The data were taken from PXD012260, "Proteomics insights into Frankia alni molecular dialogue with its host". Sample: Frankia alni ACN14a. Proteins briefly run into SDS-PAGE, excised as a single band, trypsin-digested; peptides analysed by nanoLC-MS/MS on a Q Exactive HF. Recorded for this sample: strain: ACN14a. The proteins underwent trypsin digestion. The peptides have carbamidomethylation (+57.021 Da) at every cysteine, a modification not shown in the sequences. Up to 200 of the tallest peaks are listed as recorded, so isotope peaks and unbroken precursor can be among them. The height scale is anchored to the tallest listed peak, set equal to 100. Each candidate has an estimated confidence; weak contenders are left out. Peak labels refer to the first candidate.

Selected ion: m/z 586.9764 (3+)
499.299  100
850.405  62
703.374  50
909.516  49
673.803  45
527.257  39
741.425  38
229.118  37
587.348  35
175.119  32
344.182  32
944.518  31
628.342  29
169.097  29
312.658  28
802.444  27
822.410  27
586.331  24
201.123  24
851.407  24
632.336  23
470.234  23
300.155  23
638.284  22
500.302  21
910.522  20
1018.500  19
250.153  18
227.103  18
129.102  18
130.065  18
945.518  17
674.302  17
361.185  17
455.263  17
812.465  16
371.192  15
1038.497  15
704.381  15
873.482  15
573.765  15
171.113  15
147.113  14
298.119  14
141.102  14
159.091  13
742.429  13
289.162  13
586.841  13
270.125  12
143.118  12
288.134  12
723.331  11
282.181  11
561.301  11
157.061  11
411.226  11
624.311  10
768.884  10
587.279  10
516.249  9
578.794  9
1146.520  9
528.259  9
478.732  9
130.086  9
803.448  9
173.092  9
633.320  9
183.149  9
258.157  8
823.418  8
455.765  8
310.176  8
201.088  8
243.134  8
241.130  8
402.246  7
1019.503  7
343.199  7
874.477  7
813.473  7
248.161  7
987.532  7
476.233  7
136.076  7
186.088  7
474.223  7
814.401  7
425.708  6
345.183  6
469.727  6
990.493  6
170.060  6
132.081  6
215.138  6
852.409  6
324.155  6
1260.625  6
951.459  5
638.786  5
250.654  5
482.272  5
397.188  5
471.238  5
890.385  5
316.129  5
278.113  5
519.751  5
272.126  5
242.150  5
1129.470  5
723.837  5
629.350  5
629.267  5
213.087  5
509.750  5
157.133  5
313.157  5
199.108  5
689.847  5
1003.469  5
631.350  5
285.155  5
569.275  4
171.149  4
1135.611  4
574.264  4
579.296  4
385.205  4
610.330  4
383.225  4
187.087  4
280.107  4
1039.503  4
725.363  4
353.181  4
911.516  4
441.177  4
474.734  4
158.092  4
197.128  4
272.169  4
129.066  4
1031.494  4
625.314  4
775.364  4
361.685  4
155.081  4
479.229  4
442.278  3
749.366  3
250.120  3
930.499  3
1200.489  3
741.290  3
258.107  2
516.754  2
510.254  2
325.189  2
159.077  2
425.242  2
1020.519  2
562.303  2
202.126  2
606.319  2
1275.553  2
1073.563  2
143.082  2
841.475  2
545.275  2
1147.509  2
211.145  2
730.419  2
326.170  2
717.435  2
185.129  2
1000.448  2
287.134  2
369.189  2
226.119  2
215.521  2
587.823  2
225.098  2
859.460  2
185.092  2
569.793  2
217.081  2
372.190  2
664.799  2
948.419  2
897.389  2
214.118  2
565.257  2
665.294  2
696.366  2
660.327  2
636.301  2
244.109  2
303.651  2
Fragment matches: y1-NH3 (158.092), y1 (175.119), b2-NH3 (241.130), y5++ (250.153), y5++ isotope (250.654), b2 (258.157), int PAL (282.181), y3 (289.162), b6-H2O++ (303.651), b6++ (312.658), b6++ isotope (313.157), int PPE (324.155), int PIGG (325.189), b7++ (361.185), b7++ isotope (361.685), int RPD (369.189), y4 (402.246), int EPAL (411.226), b8++ (425.708), y9++ (455.263), y9++ isotope (455.765), b4 (470.234), b4 isotope (471.238), y5-NH3 (482.272), y5 (499.299), y5 isotope (500.302), b10++ (509.750), b10++ isotope (510.254), b5 (527.257), b5 isotope (528.259), y6-H2O (610.330), b6 (624.311), b6 isotope (625.314), y6 (628.342), y6 isotope (629.350), y7 (741.425), y7 isotope (742.429), y8 (812.465), y8 isotope (813.473), a8 (822.410), a8 isotope (823.418), b8 (850.405), b8 isotope (851.407), b8 2nd isotope (852.409), y9 (909.516), y9 isotope (910.522), b10 (1018.500), b10 isotope (1019.503), y11 (1135.611), b12 (1260.625)
Candidate: TRPDGPPEPALEPIGGR [confident]
Molecular formula: C76H123N23O25 | Monoisotopic mass: 1757.9060 Da | Mass error: +0.8 ppm | Share of listed intensity explained: 39% | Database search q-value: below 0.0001 | Protein: AB hydrolase-1 domain-containing protein (FRAAL1126, Q0RRM7) | Measured neutral mass: 1757.907 Da
Apparently also in the isolation window: VEAAVAASLADR (2+), giving b2 (229.118), b3 (300.155), b4 (371.192), y5 (561.301), y6 (632.336), y7 (703.374), y8 (802.444), y9 (873.482), y10 (944.518), y11 (1073.563)